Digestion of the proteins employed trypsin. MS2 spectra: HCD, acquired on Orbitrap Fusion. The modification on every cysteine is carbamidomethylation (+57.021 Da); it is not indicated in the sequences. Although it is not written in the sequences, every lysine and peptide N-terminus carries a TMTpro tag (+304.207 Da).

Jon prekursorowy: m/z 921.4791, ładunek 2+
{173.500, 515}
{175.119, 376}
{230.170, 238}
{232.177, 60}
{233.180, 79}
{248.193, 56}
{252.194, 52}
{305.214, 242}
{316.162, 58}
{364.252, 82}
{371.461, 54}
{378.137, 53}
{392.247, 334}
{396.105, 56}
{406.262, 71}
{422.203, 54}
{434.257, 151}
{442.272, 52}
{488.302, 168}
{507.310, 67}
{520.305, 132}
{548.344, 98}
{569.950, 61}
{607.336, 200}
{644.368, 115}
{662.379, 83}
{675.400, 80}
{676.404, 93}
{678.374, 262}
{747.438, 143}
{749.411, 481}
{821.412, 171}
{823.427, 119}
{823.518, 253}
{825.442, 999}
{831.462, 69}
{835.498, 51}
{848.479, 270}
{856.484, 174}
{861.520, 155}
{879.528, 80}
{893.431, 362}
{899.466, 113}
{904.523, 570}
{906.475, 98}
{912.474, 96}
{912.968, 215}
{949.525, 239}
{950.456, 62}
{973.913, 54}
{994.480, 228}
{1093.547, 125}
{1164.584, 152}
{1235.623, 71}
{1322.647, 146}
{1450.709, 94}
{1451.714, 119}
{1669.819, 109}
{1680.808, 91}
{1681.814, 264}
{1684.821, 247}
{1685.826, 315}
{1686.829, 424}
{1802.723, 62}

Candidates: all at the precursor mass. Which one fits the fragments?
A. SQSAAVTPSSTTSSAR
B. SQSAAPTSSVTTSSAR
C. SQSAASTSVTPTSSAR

Candidate A, SQSAAVTPSSTTSSAR. Count the b and y ions that match: 15 for A, 11 for B and 11 for C.

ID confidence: 0.99
Fragment assignments:
y1	175.119
cleaved tag	305.214
y3-NH3	316.162
a1	364.252
b1	392.247
b2	520.305
b3	607.336
b4	678.374
b5	749.411
b6	848.479
y9	893.431
precursor-H2O++	912.474
precursor-NH3++	912.968
b7	949.525
y10	994.480
y11	1093.547
y12	1164.584
y13	1235.623
y14	1322.647
y15	1450.709
y15 iso1	1451.714